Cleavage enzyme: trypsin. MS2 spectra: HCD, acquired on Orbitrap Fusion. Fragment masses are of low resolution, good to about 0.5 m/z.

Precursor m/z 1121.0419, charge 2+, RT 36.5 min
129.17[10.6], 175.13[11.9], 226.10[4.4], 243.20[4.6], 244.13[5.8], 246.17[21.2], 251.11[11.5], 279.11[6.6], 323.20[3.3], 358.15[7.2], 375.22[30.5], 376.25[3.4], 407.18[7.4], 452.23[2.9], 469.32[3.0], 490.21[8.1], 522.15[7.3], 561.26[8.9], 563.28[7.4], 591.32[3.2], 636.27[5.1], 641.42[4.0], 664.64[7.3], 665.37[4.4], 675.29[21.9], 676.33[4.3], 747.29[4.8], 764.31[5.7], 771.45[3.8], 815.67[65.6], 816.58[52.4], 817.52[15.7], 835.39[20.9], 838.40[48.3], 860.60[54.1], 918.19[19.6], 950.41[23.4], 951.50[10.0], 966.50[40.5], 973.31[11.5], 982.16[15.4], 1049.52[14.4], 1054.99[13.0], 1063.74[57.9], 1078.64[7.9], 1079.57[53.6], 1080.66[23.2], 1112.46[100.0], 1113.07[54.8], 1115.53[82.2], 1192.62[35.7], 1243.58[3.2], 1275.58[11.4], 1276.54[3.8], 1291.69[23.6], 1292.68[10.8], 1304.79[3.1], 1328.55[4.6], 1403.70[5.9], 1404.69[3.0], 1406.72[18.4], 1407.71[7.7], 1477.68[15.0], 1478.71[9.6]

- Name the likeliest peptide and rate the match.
  DYQDNKADVILKYNADEAR
Estimated confidence: 99%

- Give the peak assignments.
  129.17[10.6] ?, 175.13[11.9] y1, 226.10[4.4] ?, 243.20[4.6] ?, 244.13[5.8] ?, 246.17[21.2] y2, 251.11[11.5] a2, 279.11[6.6] b2, 323.20[3.3] ?, 358.15[7.2] y3-NH3, 375.22[30.5] y3, 376.25[3.4] y3 isotope, 407.18[7.4] b3, 452.23[2.9] ?, 469.32[3.0] ?, 490.21[8.1] y4, 522.15[7.3] b4, 561.26[8.9] y5, 563.28[7.4] ?, 591.32[3.2] ?, 636.27[5.1] b5, 641.42[4.0] ?, 664.64[7.3] ?, 665.37[4.4] ?, 675.29[21.9] y6, 676.33[4.3] y6 isotope, 747.29[4.8] b6-NH3, 764.31[5.7] b6, 771.45[3.8] ?, 815.67[65.6] ?, 816.58[52.4] ?, 817.52[15.7] ?, 835.39[20.9] b7, 838.40[48.3] y7, 860.60[54.1] y15++, 918.19[19.6] y16++, 950.41[23.4] b8, 951.50[10.0] b8 isotope, 966.50[40.5] y8, 973.31[11.5] ?, 982.16[15.4] y17++, 1049.52[14.4] b9, 1054.99[13.0] ?, 1063.74[57.9] y18++, 1078.64[7.9] ?, 1079.57[53.6] y9, 1080.66[23.2] y9 isotope, 1112.46[100.0] precursor-H2O++, 1113.07[54.8] ?, 1115.53[82.2] ?, 1192.62[35.7] y10, 1243.58[3.2] ?, 1275.58[11.4] b11, 1276.54[3.8] b11 isotope, 1291.69[23.6] y11, 1292.68[10.8] y11 isotope, 1304.79[3.1] ?, 1328.55[4.6] ?, 1403.70[5.9] b12, 1404.69[3.0] b12 isotope, 1406.72[18.4] y12, 1407.71[7.7] y12 isotope, 1477.68[15.0] y13, 1478.71[9.6] y13 isotope

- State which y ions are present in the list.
  y1, y2, y3, y4, y5, y6, y7, y8, y9, y10, y11, y12, y13, y15, y16, y17 and y18.

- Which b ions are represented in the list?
  b2, b3, b4, b5, b6, b7, b8, b9, b11 and b12.

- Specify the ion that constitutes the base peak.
  m/z: 1112.46 | Ion: precursor-H2O++ | Description: the whole peptide after loss of water

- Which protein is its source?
  Eukaryotic translation initiation factor 1A, X-chromosomal (Eif1ax, Q8BMJ3), residues 83 to 101 (not unique: other genes encoding it, 1).